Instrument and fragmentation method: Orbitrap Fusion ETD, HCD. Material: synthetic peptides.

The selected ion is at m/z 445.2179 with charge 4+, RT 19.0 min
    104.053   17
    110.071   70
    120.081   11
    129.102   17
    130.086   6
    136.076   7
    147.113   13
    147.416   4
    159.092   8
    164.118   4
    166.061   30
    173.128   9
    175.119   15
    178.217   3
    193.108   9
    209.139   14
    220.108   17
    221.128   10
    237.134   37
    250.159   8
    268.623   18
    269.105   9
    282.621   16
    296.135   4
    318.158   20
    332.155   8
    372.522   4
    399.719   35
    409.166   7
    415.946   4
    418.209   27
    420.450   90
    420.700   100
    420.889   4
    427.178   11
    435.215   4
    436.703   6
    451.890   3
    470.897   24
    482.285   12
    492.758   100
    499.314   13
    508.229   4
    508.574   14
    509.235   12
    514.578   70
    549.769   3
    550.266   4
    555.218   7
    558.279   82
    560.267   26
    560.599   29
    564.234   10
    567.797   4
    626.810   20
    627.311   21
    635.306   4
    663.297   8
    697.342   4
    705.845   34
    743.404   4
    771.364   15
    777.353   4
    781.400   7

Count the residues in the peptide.
The peptide has 15 residues.

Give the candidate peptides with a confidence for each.
VHMGTHMWNNAPARR 99%

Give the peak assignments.
Imm-M	104.053
Imm-H	110.071
Imm-W	159.092
y(1)	175.119
a(2)	209.139
b(2)	237.134
y(4)++	250.159
HM internal	269.105
GTH internal	296.135
b(6)++	332.155
y(9)+++	372.522
y(7)++	399.719
y(10)+++	418.209
y(14)++++	420.450
y(14)++++ isotope	420.700
HMGT internal	427.178
y(11)+++	451.890
y(12)+++	470.897
y(4)-NH3	482.285
y(8)++	492.758
y(4)	499.314
b(5)-H2O	508.229
y(13)+++	514.578
y(9)-NH3++	549.769
y(9)-NH3++ isotope	550.266
y(9)++	558.279
y(14)+++	560.267
y(14)+++ isotope	560.599
y(10)++	626.810
y(10)++ isotope	627.311
a(6)	635.306
b(6)	663.297
y(12)++	705.845
y(13)++	771.364
y(7)-NH3	781.400